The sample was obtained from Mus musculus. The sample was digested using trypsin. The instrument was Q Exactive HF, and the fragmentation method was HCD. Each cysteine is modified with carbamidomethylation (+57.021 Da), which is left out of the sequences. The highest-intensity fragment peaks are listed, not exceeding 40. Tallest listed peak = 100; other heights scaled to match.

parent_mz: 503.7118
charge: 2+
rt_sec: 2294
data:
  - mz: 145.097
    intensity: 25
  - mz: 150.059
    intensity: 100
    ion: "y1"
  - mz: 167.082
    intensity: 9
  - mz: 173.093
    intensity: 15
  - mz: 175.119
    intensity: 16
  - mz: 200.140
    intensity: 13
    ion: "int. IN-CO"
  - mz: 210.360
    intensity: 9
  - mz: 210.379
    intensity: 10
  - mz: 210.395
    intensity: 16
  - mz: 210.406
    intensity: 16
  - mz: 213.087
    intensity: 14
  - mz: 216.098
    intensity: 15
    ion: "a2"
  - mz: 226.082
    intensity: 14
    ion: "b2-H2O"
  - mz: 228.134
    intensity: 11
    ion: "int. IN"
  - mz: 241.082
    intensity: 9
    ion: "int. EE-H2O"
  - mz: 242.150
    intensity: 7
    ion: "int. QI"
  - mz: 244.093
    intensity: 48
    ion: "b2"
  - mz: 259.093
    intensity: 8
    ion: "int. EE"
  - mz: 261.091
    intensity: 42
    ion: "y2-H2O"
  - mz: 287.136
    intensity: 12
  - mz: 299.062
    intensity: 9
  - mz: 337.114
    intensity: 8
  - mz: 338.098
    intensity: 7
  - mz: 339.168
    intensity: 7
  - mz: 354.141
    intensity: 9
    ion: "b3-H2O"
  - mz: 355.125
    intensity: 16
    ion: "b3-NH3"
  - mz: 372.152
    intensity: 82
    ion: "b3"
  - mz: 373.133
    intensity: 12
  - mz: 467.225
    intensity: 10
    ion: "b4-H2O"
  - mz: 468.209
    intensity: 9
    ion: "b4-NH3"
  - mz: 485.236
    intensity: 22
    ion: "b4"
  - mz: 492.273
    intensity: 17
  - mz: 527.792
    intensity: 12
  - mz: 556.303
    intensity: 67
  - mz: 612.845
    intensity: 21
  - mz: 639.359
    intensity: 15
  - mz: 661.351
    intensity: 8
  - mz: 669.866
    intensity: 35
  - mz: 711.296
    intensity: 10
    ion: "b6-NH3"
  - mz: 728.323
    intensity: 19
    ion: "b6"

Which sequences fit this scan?
NEQINEEM
Assignment confidence: 99%

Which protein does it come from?
Secretogranin-2 (Scg2, Q03517), residues 277 to 284.

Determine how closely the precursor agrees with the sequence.
A theoretical m/z of 503.7109 puts the error at +1.7 ppm.

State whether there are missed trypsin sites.
Zero.

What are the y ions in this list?
y1.